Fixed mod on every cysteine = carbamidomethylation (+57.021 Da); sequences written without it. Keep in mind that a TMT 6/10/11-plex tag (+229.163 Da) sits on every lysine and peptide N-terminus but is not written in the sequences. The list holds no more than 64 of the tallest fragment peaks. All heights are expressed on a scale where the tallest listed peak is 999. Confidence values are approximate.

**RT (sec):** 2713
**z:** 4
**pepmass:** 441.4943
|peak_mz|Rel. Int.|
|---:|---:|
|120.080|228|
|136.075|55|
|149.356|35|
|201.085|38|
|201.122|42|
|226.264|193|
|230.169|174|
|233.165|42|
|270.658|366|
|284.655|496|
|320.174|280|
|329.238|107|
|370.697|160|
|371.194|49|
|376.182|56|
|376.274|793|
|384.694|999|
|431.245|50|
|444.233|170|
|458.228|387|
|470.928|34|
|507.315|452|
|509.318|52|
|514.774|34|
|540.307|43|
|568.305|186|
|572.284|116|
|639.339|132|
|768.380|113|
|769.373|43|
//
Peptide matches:
1. NSHAEFLDIMK	0.99
Elemental formula: C73[13C]8H129N17[15N]2O22S
Theoretical neutral mass: 1761.9489 Da
Error: -0.5 ppm
Explained intensity: 77%
Bond coverage: 9 of 10
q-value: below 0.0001
Protein: Deoxyribonuclease TATDN1 (TATDN1, Q6P1N9)
Neutral mass: 1761.948 Da
Interpreted peaks:
m/z 120.080: Imm-F
m/z 201.085: int(AE)
m/z 230.169: tag ion
m/z 284.655: b3++
m/z 320.174: b4++
m/z 376.182: b5-NH3++
m/z 376.274: y1
m/z 384.694: b5++
m/z 431.245: b2
m/z 458.228: b6++
m/z 507.315: y2
m/z 514.774: b7++
m/z 540.307: a3
m/z 568.305: b3
m/z 572.284: b8++
m/z 639.339: b4
m/z 768.380: b5

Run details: The biological source of the sample is Homo sapiens. Recorded for this sample: strain: SaOS-2; material: osteosarcoma cells; tmt mix: MST4 overexpression and empty vector control, three replicates each. Digest: trypsin. Acquisition details: instrument Orbitrap Fusion, fragmentation HCD.